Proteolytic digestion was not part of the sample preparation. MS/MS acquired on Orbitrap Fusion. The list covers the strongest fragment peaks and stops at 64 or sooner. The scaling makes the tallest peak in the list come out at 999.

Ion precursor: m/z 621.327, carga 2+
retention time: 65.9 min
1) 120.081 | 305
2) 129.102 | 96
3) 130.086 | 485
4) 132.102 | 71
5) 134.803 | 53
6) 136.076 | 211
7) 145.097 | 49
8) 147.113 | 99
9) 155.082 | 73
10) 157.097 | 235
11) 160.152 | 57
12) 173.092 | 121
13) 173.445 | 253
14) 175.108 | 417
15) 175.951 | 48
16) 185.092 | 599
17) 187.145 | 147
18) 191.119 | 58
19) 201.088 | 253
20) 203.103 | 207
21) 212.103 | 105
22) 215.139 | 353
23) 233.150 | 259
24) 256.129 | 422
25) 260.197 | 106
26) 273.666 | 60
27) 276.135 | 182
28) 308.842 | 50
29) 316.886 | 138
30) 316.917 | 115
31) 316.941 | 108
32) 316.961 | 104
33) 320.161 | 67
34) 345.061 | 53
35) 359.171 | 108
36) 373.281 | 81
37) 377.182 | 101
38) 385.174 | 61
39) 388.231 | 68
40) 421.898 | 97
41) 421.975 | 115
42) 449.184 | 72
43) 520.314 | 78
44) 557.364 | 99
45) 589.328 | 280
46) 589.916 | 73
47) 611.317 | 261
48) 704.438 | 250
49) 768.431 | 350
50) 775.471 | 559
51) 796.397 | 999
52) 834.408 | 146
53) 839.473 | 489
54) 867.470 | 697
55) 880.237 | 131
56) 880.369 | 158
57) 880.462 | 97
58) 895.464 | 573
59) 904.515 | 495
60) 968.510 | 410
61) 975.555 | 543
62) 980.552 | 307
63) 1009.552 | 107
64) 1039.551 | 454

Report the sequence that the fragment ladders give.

Since the precursor at m/z 621.327 has charge 2+, its neutral mass is 1240.639 Da.

y ions read from the C-terminal end; the starting point is water plus a proton (19.018):
y1 147.113: +128.095 = K
y2 260.197: +113.084 = L/I
y3 373.281: +113.084 = L/I
y4 520.314: +147.033 = M(+15.99)
y6 768.431: +248.117 = a gap that may be F + T (this step gives no order)
y7 839.473: +71.042 = A
y8 968.510: +129.037 = E
y9 1039.551: +71.041 = A
From the last y ion to the whole peptide (MH+): 202.10 = a gap that may be A + M, or C + V, or T + T (this step gives no order)

Putting the steps together: <202.10>AEA<248.117>M(ox)LLK. This is not a full sequence. Any L could be I.

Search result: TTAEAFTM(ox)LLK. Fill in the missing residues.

- TT: calculated 202.095, observed 202.10
- FT: calculated 248.116, observed 248.117
Whole peptide: calculated 1240.637 Da, measured 1240.639.

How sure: firm, 99%
Ions assigned:
| m/z | ion |
|---|---|
| 120.081 | Imm-F |
| 129.102 | y(1)-H2O |
| 130.086 | y(1)-NH3 |
| 147.113 | y(1) |
| 175.108 | a(2) |
| 185.092 | b(2)-H2O |
| 203.103 | b(2) |
| 256.129 | b(3)-H2O |
| 260.197 | y(2) |
| 320.161 | internal AFT |
| 373.281 | y(3) |
| 385.174 | b(4)-H2O |
| 520.314 | y(4) |
| 557.364 | y(5)-CH4SO |
| 589.328 | precursor-CH4SO²⁺ |
| 704.438 | y(6)-CH4SO |
| 768.431 | y(6) |
| 775.471 | y(7)-CH4SO |
| 839.473 | y(7) |
| 904.515 | y(8)-CH4SO |
| 968.510 | y(8) |
| 975.555 | y(9)-CH4SO |
| 1039.551 | y(9) |